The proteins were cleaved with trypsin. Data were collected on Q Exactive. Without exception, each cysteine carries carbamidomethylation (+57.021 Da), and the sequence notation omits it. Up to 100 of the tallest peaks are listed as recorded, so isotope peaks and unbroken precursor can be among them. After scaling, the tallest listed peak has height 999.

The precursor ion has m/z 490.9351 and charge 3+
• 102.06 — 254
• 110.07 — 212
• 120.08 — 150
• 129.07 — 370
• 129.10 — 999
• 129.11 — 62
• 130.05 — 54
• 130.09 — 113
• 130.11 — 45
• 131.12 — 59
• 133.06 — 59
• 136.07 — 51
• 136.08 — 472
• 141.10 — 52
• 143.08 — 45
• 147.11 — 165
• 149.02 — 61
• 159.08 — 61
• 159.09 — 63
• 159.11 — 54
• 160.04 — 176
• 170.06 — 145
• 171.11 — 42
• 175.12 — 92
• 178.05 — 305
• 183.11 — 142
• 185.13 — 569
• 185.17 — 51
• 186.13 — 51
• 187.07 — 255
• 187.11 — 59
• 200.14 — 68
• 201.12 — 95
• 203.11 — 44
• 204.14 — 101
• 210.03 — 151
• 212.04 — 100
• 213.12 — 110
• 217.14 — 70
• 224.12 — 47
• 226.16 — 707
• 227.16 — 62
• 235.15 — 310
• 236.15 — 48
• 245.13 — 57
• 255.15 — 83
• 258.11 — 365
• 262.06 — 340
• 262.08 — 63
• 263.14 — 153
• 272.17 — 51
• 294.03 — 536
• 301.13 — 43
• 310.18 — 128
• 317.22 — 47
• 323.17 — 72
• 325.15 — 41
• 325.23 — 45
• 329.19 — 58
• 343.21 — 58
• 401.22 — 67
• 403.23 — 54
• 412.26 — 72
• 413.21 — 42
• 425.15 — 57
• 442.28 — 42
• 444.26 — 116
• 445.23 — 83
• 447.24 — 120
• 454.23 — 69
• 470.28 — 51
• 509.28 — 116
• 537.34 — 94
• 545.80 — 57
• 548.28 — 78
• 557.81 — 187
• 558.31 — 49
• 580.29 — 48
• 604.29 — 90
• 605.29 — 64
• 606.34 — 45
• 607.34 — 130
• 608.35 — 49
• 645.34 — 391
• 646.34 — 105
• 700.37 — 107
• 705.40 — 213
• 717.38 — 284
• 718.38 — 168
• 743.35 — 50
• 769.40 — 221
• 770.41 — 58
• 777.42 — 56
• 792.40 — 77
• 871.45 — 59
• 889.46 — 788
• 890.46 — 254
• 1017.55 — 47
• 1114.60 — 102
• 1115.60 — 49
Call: AGEVPKPFPTHYK
Estimated probability: 99%
Chemical formula: C70H103N17O18; Mass error: +11.4 ppm; Explained intensity: 45%
Peak labels: y1-H2O at 129.10, y7 at 889.46, immonium Y at 136.08, y5 at 645.34, b2 at 129.07, b3 at 258.11, immonium E at 102.06, y7 13C at 890.46, immonium H at 110.07, y9++ at 557.81, y1 at 147.11, immonium F at 120.08, y10++ at 607.34, y2 at 310.18, y3 at 447.24, y8++ at 509.28, y1-NH3 at 130.09, y12++ at 700.37, y5 13C at 646.34, y9 at 1114.60, y7++ at 445.23, y4 at 548.28, y6 at 792.40, y5++ at 323.17, b5 at 454.23, y7-H2O at 871.45, int PKPF at 470.28, int PFPTHY at 743.35, y9 13C at 1115.60, y9++ 13C at 558.31, int PFPTH at 580.29, y3++ at 224.12, y8 at 1017.55, int VPK at 325.23